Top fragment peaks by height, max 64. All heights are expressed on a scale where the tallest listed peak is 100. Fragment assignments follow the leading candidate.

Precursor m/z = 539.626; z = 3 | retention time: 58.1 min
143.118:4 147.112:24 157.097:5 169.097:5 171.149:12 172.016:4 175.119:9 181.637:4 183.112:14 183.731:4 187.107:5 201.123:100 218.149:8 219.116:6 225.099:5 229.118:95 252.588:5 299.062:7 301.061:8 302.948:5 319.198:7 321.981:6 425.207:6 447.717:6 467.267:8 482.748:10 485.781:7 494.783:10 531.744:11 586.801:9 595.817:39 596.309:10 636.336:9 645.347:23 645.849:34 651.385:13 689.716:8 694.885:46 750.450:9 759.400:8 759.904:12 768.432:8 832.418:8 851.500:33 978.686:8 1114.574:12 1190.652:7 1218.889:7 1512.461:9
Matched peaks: a2 at 201.123; b2 at 229.118; y12²⁺ at 694.885; y10²⁺ at 595.817; y11²⁺ isotope at 645.849; y7 at 851.500; y1 at 147.112; y11²⁺ at 645.347; y5 at 651.385; y13²⁺ isotope at 759.904; y8²⁺ at 494.783; y10-H2O²⁺ at 586.801; y6 at 750.450; y11-H2O²⁺ at 636.336; y13²⁺ at 759.400; y2 at 218.149; y3 at 319.198; y8-H2O²⁺ at 485.781; b8-H2O²⁺ at 425.207; int. SH at 225.099
Proposed sequence: VEVVDSHTVK(+57.02)FTAK
How sure: more likely than not
Neutral mass: 1615.856 Da

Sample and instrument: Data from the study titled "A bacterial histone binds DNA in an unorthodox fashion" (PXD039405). Sample conditions: organism: Bdellovibrio bacteriovorus; material: cells; extract: whole cell extract; method: Q Exactive, HCD, 120 min gradient. The enzyme used for digestion was trypsin. Method used for fragmentation: HCD.